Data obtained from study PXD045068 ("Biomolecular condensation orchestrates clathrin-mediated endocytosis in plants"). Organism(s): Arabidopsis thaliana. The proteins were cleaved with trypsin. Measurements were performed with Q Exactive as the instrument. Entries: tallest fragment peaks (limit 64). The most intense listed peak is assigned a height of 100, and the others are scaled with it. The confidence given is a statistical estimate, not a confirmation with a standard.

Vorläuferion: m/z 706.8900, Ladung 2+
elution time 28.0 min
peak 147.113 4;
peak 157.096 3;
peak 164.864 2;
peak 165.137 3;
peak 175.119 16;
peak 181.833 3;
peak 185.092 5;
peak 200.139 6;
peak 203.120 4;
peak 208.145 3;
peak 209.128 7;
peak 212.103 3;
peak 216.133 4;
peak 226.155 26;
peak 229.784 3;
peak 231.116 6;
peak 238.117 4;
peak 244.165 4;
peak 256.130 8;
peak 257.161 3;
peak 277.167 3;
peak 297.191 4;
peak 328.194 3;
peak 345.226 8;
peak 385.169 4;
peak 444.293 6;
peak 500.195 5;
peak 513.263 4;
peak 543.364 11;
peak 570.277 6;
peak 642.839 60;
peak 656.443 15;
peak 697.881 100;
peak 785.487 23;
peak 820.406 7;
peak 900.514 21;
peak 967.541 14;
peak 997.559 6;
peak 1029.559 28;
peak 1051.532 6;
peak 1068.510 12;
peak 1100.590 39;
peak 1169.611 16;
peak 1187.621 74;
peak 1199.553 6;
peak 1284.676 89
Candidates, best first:
#1 KPSAEDEIVVAVR (prob. 99%)
Monoisotopic mass: 1411.7671 Da
Matched intensity: 86%
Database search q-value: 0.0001
Identified fragments: 157.096 (internal-PS-CO), 175.119 (y1), 185.092 (internal-PS), 208.145 (b2-H2O), 209.128 (b2-NH3), 226.155 (b2), 238.117 (internal-PSA-H2O), 256.130 (internal-PSA), 257.161 (y2-NH3), 328.194 (y3-NH3), 345.226 (y3), 385.169 (internal-PSAE), 444.293 (y4), 500.195 (internal-PSAED), 513.263 (b5), 543.364 (y5), 642.839 (y12^2+), 656.443 (y6), 697.881 (precursor-H2O^2+), 785.487 (y7), 900.514 (y8), 1029.559 (y9), 1051.532 (b10-NH3), 1100.590 (y10), 1169.611 (y11-H2O), 1187.621 (y11), 1284.676 (y12)